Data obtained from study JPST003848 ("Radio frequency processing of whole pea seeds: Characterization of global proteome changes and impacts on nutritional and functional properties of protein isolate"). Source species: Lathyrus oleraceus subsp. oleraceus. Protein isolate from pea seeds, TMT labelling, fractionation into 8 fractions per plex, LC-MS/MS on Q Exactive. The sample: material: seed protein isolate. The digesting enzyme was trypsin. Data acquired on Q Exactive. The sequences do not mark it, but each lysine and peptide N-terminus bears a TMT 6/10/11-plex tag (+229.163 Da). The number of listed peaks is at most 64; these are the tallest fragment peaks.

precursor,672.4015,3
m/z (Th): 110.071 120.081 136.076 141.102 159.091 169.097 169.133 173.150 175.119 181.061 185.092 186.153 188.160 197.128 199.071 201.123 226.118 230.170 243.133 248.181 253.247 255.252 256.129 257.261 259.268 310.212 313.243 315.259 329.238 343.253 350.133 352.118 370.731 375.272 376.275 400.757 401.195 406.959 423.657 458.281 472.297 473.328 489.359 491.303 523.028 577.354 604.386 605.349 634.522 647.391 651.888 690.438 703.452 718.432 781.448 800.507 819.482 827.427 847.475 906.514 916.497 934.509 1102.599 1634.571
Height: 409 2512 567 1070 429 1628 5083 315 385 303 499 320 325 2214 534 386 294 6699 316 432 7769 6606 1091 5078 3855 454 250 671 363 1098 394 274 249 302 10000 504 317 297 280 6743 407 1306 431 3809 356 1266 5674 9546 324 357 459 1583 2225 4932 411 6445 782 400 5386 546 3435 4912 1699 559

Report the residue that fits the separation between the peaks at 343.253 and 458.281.
A difference of 115.028 is observed; it matches aspartate (D), residue mass 115.027.

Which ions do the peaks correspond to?
376.275 -> y1, 491.303 -> y2, 604.386 -> y3, 703.452 -> y4, 800.507 -> y5, 400.757 -> y5++, 343.253 -> b1, 458.281 -> b2, 605.349 -> b3, 718.432 -> b4, 847.475 -> b5, 934.509 -> b6, 1102.599 -> b8, 916.497 -> b6-H2O, 315.259 -> a1, 577.354 -> a3, 690.438 -> a4, 819.482 -> a5, 906.514 -> a6, 141.102 -> int. PA-CO, 169.097 -> int. PA, 169.133 -> int. PV-CO, 185.092 -> int. SP, 197.128 -> int. PV, 243.133 -> int. IE, 256.129 -> int. SPA, 310.212 -> int. LPV, 120.081 -> Imm-F, 230.170 -> cleaved tag

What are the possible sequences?
1. IDFIESPALPVLDK, confident

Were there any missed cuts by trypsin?
There are none.

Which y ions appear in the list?
y1, y2, y3, y4 and y5.

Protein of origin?
Caffeoyl-CoA O-methyltransferase (KIW84_011252, A0A9D4YM77, Pisum sativum), residues 125 to 138.